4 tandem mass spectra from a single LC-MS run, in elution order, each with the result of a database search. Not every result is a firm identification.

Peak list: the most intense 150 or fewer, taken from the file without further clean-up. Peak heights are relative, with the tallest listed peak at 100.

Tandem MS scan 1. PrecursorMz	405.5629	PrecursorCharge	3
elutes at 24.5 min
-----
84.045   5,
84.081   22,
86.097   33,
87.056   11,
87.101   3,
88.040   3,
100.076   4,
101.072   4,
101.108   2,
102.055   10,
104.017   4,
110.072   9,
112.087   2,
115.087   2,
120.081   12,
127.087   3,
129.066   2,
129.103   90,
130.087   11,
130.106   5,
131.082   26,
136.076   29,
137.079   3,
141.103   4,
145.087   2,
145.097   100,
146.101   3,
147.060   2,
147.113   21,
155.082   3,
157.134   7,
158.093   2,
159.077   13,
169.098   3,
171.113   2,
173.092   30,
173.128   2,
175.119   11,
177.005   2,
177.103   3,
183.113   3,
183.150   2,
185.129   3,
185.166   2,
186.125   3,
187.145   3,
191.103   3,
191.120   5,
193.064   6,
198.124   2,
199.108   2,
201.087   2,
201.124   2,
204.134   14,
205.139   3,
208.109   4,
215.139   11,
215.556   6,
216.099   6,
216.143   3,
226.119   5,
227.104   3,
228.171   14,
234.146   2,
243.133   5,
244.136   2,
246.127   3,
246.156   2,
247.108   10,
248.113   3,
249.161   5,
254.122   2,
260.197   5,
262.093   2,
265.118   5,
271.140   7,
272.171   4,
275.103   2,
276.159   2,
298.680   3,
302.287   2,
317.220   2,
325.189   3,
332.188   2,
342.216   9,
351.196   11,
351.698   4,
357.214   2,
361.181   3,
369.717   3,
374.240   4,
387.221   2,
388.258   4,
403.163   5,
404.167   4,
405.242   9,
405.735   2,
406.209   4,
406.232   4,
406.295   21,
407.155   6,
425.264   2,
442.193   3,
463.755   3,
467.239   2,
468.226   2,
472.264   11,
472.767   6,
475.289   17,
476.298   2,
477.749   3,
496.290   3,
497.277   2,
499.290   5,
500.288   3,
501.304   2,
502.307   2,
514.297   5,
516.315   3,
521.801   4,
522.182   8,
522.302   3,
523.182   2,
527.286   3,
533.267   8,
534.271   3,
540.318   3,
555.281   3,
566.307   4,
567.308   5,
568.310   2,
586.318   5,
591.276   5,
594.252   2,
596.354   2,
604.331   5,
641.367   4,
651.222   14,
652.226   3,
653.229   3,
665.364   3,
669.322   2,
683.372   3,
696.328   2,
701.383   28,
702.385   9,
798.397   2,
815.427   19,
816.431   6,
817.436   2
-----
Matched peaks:
y1 +R: 175.119
y2 +P: 272.171
y3(2+) +V: 186.125
y4 +E[Methyl]: 514.297
y7 +TAE: 815.427
b2 +VT: 201.124
b5 +AKT: 501.304
b7 +AE: 701.383
b7(2+): 351.196
b9(2+) +E[Methyl]V: 472.264
y1-17: 158.093
y4-18: 496.290
y4-17: 497.277
y7-17: 798.397
y8-17(2+): 463.755
b2-18: 183.113
b7-18: 683.372
a2: 173.128
imm E-18: 84.045
imm K-17: 84.081
imm K: 101.108
imm E: 102.055
imm R-17: 112.087
b7(2+) M+1: 351.698
b9(2+) M+1: 472.767
b7 M+1: 702.385
y7 M+1: 816.431
y7 M+2: 817.436
Proposed sequence: VTAKTAEE[Methyl]VPR
Match probability: 0.40

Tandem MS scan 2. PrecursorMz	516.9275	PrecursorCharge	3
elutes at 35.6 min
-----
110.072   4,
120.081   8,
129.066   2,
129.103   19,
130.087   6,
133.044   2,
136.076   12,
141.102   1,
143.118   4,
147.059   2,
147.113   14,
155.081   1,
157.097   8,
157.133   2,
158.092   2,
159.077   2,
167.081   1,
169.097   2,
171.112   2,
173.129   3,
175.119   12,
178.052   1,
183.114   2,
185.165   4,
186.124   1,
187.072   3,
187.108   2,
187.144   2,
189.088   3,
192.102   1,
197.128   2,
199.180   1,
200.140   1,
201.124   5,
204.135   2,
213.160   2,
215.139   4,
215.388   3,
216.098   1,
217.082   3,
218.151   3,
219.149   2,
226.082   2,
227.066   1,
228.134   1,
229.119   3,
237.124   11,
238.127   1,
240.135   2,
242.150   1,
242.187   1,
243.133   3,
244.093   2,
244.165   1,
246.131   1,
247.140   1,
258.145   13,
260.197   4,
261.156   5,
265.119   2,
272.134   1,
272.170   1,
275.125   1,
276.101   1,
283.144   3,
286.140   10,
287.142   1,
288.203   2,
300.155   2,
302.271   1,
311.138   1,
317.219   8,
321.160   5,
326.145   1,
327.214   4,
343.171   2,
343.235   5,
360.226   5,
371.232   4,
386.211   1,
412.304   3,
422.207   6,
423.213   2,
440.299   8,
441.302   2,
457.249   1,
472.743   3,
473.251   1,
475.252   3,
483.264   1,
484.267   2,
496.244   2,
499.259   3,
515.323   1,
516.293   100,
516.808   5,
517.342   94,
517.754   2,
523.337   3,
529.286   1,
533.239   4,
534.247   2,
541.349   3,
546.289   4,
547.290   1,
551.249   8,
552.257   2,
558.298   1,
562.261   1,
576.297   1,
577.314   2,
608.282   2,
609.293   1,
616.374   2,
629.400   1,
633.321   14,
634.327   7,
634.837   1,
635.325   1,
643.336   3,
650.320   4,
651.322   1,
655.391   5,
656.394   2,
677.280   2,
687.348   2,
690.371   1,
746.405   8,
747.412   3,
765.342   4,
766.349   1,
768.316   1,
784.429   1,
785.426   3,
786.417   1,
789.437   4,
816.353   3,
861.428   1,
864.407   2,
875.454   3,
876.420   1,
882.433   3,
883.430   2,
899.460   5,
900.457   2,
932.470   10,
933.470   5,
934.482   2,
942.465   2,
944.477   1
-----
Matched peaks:
y1 +K: 147.113
y2 +C[Propionamide]: 321.160
y3 +T: 422.207
y4 +E: 551.249
y5 +V: 650.320
y6 +D: 765.342
b3 +RGL: 327.214
b4 +L: 440.299
b5 +T: 541.349
b6 +N: 655.391
b7 +E: 784.429
b8 +D: 899.460
y1-18: 129.103
y1-17: 130.087
y4-18: 533.239
b5-18: 523.337
b8-17: 882.433
a4: 412.304
y3 M+1: 423.213
b4 M+1: 441.302
y4-18 M+1: 534.247
y4 M+1: 552.257
y5 M+1: 651.322
b6 M+1: 656.394
y6 M+1: 766.349
b8-17 M+1: 883.430
b8 M+1: 900.457
Proposed sequence: RGLLTNEDVETC[Propionamide]K
Match probability: 0.75

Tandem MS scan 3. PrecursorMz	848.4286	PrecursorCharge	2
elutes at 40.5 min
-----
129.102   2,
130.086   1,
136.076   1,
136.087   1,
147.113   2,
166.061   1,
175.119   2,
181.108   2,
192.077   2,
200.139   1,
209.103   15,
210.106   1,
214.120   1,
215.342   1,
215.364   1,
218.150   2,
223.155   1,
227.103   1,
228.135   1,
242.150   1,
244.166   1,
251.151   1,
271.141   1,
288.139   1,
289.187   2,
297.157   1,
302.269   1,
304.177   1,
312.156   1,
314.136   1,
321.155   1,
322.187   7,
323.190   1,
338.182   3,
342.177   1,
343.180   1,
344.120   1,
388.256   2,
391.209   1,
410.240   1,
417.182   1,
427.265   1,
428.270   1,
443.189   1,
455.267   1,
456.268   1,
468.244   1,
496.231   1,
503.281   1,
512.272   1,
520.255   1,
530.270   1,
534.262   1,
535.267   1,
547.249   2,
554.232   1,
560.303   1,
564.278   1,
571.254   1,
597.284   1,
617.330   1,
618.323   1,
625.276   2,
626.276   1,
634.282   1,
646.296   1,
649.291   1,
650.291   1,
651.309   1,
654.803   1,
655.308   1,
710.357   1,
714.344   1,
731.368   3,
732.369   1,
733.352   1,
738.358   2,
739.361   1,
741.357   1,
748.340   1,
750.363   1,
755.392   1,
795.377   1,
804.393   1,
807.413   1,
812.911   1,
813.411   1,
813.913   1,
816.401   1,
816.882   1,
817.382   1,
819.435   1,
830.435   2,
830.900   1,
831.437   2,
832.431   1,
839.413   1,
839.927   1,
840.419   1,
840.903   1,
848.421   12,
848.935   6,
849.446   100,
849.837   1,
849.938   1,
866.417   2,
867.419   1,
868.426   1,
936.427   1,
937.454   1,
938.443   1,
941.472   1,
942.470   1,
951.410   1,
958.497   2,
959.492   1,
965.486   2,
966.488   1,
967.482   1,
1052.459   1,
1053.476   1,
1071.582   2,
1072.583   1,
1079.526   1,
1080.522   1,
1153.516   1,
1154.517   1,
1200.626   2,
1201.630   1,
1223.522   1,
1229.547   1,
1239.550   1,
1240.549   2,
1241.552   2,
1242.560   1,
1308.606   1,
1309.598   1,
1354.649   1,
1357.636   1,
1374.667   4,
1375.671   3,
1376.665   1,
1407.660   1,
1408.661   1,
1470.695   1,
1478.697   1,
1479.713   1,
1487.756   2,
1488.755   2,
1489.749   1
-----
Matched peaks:
y1 +K: 147.113
y2 +A: 218.150
y3 +A: 289.187
y4 +V: 388.256
y5 +D: 503.281
y6 +G: 560.303
y7 +G: 617.330
y8 +N: 731.368
y9 +V: 830.435
y10 +Q: 958.497
y11 +I: 1071.582
y12 +E: 1200.626
y13 +C[Propionamide]: 1374.667
y14 +I: 1487.756
y15(2+) +H: 812.911
b2 +AH: 209.103
b3 +I: 322.187
b4 +C[Propionamide]: 496.231
b5 +E: 625.276
b6 +I: 738.358
b7 +Q: 866.417
b8 +V: 965.486
b9 +N: 1079.526
b11(2+) +GG: 597.284
b12 +D: 1308.606
b12(2+): 654.803
b13 +V: 1407.660
b14 +A: 1478.697
y1-18: 129.102
y1-17: 130.086
y2-18: 200.139
y8-17: 714.344
y9-17: 813.411
y10-17: 941.472
y13-17: 1357.636
y15-17(2+): 804.393
b3-18: 304.177
b12-17(2+): 646.296
a2: 181.108
prec-18(2+): 839.413
internal-VN: 214.120
internal-HI-28: 223.155
internal-QV: 228.135
internal-IQ: 242.150
internal-HI: 251.151
internal-VNG: 271.141
internal-IC[Propionamide]: 288.139
internal-QVN: 342.177
internal-NGGD: 344.120
internal-IC[Propionamide]E: 417.182
b2 M+1: 210.106
b3 M+1: 323.190
internal-QVN M+1: 343.180
b5 M+1: 626.276
b12(2+) M+1: 655.308
y8 M+1: 732.369
b6 M+1: 739.361
y9 M+1: 831.437
b7 M+1: 867.419
b7 M+2: 868.426
y10-17 M+1: 942.470
y10 M+1: 959.492
b8 M+1: 966.488
y11 M+1: 1072.583
b9 M+1: 1080.522
y12 M+1: 1201.630
y13 M+1: 1375.671
y13 M+2: 1376.665
b13 M+1: 1408.661
b14 M+1: 1479.713
y14 M+1: 1488.755
y14 M+2: 1489.749
Proposed sequence: AHIC[Propionamide]EIQVNGGDVAAK
Match probability: 0.90

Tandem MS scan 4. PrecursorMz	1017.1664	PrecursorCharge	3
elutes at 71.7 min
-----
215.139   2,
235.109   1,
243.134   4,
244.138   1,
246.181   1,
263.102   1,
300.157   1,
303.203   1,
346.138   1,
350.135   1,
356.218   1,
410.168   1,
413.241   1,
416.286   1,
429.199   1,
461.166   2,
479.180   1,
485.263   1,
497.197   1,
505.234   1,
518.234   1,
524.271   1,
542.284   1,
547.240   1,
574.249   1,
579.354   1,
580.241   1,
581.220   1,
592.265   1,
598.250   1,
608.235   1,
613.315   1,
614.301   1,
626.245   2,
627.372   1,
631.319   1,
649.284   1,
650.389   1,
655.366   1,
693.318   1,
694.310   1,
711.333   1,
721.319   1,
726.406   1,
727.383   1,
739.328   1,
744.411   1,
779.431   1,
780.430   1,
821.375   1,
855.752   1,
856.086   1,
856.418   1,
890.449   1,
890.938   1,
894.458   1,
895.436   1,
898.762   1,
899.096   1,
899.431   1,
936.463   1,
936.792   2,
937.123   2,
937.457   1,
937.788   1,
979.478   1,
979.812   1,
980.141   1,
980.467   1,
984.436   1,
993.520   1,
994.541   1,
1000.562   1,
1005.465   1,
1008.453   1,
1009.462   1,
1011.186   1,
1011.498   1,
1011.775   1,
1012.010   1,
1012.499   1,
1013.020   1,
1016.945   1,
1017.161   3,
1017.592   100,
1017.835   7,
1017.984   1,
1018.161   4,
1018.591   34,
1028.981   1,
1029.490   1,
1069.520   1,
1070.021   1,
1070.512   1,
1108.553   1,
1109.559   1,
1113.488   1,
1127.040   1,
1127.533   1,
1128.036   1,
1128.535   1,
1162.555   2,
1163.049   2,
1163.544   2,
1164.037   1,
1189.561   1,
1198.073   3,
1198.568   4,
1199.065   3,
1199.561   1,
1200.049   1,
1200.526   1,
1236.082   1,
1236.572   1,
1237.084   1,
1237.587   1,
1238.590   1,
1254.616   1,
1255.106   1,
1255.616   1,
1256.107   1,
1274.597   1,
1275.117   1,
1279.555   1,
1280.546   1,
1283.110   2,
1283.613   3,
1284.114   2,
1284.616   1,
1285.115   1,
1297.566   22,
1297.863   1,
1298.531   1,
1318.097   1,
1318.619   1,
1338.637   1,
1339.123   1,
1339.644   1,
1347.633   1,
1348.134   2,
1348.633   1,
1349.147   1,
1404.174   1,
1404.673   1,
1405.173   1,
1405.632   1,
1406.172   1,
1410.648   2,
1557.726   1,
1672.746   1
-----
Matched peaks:
y8: 895.436
y11(2+) +KMA: 613.315
y25(2+): 1254.616
y26(2+) +G: 1283.110
y27(2+) +E: 1347.633
y27(3+): 898.762
y29(3+) +LE: 979.478
b3 +ILE: 356.218
b4 +E: 485.263
b5 +G: 542.284
b10: 1011.498
y26-17(2+): 1274.597
y27-18(2+): 1338.637
b5-18: 524.271
b22-17(2+): 1069.520
b26-17(2+): 1279.555
y27(3+) M+1: 899.096
y27(3+) M+2: 899.431
y29(3+) M+1: 979.812
y29(3+) M+2: 980.141
y29(3+) M+3: 980.467
b22-17(2+) M+1: 1070.021
y26(2+) M+1: 1283.613
y26(2+) M+2: 1284.114
y26(2+) M+3: 1284.616
y27(2+) M+1: 1348.134
y27(2+) M+2: 1348.633
Proposed sequence: ILEEGGDVTPSGEDGLAALKMAMACDKSLK
Match probability: 0.50

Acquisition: The sample under study is from Ectocarpus siliculosus. The protein sample was treated with trypsin for digestion. Fragment spectra were generated by HCD and measured on Q Exactive HF-X.